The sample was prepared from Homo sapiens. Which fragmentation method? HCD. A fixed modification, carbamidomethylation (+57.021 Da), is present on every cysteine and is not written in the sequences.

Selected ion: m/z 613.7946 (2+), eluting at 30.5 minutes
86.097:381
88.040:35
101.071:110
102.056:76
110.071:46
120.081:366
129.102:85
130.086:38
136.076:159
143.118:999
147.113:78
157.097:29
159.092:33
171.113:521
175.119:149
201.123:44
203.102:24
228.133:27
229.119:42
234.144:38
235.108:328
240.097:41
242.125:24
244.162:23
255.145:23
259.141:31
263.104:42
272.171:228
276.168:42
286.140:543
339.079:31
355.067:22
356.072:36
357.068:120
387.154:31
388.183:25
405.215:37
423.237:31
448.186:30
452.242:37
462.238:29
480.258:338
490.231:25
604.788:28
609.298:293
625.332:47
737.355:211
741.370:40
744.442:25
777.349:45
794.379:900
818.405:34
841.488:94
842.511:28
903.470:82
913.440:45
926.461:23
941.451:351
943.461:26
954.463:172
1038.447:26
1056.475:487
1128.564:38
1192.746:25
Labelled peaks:
- 175.119: y1
- 276.168: y2
- 423.237: y3
- 480.258: y4
- 609.298: y5
- 737.355: y6
- 794.379: y7
- 941.451: y8
- 1056.475: y9
- 171.113: b2
- 286.140: b3
- 490.231: b5
- 259.141: y2-NH3
- 777.349: y7-NH3
- 143.118: a2
- 462.238: a5
- 604.788: prec-H2O 2+
- 201.123: internal LD-CO
- 229.119: internal LD
- 235.108: internal DF-CO
- 263.104: internal DF
- 448.186: internal DFGQ
- 86.097: immonium L/I
- 88.040: immonium D
- 101.071: immonium Q
- 102.056: immonium E
- 120.081: immonium F
Rank 1: GLDFGQEGFTR
Confidence: 99%
Lower-ranked matches: none
Formula: C54H79N15O18; Calculated monoisotopic mass: 1225.5728 Da; Precursor mass error: +1.5 ppm; Explained intensity: 77%; Cleavages seen: 9 of 10; From protein: 28S rRNA (cytosine(4447)-C(5))-methyltransferase (NOP2, P46087); Residues: 543-553; Observed mass: 1225.575 Da; Order taken from the database: G1-L2